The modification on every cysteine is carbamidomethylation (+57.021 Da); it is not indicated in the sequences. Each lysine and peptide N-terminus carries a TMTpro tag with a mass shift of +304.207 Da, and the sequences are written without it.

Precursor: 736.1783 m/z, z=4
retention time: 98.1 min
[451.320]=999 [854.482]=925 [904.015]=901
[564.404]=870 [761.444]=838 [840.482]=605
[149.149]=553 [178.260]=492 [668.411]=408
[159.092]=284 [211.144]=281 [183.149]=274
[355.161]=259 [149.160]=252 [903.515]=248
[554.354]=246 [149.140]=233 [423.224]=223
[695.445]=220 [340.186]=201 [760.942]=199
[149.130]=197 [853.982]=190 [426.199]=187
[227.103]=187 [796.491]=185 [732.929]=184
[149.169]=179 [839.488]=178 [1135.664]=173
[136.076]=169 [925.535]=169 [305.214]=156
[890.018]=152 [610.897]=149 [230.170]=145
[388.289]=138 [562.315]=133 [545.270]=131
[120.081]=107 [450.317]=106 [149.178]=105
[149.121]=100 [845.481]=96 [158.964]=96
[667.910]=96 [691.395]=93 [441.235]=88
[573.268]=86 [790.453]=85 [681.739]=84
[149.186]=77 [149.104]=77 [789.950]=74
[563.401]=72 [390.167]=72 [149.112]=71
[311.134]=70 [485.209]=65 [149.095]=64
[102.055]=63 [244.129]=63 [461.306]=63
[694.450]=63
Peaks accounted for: 451.320 y1+ +K, 564.404 y2+ +I, 695.445 y3+ +M, 796.491 y4+ +T, 925.535 y5+ +E, 1135.664 y7+ +PL, 562.315 b2+ +EQ, 554.354 b4++ +IK, 610.897 b5++ +L, 668.411 b6++ +D, 732.929 b7++ +E, 761.444 b8++ +G, 854.482 b9++ +W, 904.015 b10++ +V, 845.481 b9-H2O++, 183.149 internal-PL-CO, 211.144 internal-PL, 340.186 internal-PLE, 441.235 internal-PLET, 102.055 imm. E, 159.092 imm. W, 305.214 tag ion
First choice: EQIKLDEGWVPLETMIK
Conf.: confident, 99%
Runners-up: n/a
Formula: C116[13C]21H224N24[15N]6O37S | Cleavages seen: 13 of 16 | Precursor neutral mass: 2940.684 Da | Residues the ladder does not order: E1-Q2, I3-K4, P11-L12

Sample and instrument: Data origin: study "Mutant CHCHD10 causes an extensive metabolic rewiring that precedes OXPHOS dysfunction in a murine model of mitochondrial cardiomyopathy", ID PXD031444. Sample origin: Mus musculus. The proteins had been digested by trypsin. Acquisition: HCD on Orbitrap Fusion Lumos.